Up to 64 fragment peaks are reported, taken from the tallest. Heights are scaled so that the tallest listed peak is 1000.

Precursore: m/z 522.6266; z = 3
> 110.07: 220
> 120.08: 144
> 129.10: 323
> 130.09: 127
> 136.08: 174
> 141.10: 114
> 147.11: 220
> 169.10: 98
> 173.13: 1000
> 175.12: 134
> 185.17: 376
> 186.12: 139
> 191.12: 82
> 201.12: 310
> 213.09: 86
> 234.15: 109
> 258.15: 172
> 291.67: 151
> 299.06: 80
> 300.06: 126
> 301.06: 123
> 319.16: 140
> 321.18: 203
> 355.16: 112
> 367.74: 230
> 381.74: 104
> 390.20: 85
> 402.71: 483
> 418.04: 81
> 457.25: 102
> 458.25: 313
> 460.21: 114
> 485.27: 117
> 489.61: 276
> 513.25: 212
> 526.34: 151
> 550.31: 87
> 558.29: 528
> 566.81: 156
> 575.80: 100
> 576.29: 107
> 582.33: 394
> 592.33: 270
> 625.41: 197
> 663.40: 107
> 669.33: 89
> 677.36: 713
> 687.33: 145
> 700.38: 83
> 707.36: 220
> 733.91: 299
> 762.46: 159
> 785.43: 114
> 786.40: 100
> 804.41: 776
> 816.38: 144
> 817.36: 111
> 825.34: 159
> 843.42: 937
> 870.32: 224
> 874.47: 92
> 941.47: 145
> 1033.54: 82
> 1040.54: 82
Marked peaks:
m/z 110.07: H immonium
m/z 129.10: y1-H2O
m/z 130.09: y1-NH3
m/z 147.11: y1
m/z 173.13: internal IS-CO
m/z 185.17: a2
m/z 201.12: internal IS
m/z 213.09: internal PD
m/z 234.15: y2
m/z 258.15: internal GIS
m/z 321.18: y3
m/z 381.74: b6++
m/z 402.71: y8++
m/z 489.61: y13+++
m/z 526.34: b4
m/z 550.31: internal K[Carbamidomethyl]QVH
m/z 566.81: b10++
m/z 575.80: y11-H2O++
m/z 576.29: y11-NH3++
m/z 592.33: y6
m/z 625.41: b5
m/z 677.36: y12++
m/z 707.36: y7
m/z 733.91: y13++
m/z 762.46: b6
m/z 786.40: y8-H2O
m/z 804.41: y8
m/z 941.47: y9
m/z 1040.54: y10
Proposed peptides:
  VLK[Carbamidomethyl]QVHPDTGISSK (confidence 70%)
  something else (confidence 30%)
Precursor neutral mass: 1564.858 Da

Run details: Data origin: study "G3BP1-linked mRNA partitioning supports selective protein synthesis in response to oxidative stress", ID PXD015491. The biological material was derived from Homo sapiens. The sample: strain: PC-3; material: cells; extract: streptavidin pull-down of APEX-biotinylated proteins; silac mix: light empty-vector APEX control and heavy APEX-G3BP1. Digest: trypsin. Spectra were recorded on Orbitrap Fusion Lumos using HCD fragmentation.